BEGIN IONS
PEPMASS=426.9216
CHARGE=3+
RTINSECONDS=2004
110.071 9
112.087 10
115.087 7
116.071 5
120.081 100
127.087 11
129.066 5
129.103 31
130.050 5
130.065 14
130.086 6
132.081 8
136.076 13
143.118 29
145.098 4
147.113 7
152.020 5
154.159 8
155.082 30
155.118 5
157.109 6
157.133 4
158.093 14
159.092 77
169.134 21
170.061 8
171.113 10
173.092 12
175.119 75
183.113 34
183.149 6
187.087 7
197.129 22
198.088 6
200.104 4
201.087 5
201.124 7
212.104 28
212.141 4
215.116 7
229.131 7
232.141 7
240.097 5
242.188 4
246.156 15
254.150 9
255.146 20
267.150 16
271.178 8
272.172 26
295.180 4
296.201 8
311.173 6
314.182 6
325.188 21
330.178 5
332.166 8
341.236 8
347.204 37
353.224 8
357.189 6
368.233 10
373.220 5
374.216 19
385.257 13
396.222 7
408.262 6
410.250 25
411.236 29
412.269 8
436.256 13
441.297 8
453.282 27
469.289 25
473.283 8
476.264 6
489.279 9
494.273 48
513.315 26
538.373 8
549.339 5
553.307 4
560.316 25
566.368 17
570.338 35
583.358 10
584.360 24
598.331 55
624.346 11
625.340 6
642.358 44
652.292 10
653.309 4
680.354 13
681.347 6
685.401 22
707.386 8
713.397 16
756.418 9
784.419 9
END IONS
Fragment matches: 112.087 is imm R-NH3 | 157.109 is y1-H2O | 158.093 is y1-NH3 | 175.119 is y1 | 242.188 is b2 | 255.146 is y2-NH3 | 272.172 is y2 | 325.188 is internal LPN | 368.233 is y3-NH3 | 385.257 is y3 | 396.222 is internal PNIA | 436.256 is b4-NH3 | 453.282 is b4 | 513.315 is y4 | 538.373 is a5 | 549.339 is b5-NH3 | 566.368 is b5 | 624.346 is y5-H2O | 642.358 is y5 | 713.397 is y6
Peptide candidates:
1. KLPNIAEQLPR, probability 0.70
2. KLPNLAEQLPR, probability 0.30
Probable second peptide in the scan: RLAAGEWFTAR, charge 3, m/z 426.56; its peaks: 246.156 is y2 | 347.204 is y3 | 412.269 is b4 | 469.289 is b5 | 494.273 is y4 | 598.331 is b6 | 680.354 is y5

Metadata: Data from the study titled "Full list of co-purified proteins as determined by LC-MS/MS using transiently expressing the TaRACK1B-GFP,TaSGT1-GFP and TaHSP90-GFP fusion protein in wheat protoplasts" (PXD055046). Sample species: Triticum aestivum. The sample: material: protoplasts; genotype: transient expression of TaSGT1-GFP; treatment: bait TaSGT1-GFP; time: 16 h after transfection; extract: immunoprecipitation eluate. Protein cleavage by trypsin. Fragmentation by HCD.